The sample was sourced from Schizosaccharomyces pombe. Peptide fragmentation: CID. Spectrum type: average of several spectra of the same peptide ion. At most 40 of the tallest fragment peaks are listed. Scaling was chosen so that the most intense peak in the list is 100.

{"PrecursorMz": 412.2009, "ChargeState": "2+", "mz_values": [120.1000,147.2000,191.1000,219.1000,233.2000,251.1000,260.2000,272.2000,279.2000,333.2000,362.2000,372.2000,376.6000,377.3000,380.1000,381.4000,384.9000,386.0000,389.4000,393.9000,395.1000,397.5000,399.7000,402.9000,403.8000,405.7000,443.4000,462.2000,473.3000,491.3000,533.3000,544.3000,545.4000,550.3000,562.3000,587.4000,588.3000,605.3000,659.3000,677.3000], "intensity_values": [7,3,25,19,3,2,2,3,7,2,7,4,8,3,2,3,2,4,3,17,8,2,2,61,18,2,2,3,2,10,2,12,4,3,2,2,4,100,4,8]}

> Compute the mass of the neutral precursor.
The expression (m/z − 1.00728) × 2 evaluates to 822.387 Da.

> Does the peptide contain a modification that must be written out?
No.

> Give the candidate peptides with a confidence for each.
AFNESQK
Reliability: 90%

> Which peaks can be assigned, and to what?
y3 362.2000; b4 462.2000; y5 605.3000; b6-18 659.3000; b6 677.3000

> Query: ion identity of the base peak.
The peak at m/z 605.3000 is assigned to y5, which represents the last 5 residues (NESQK), charge 1+.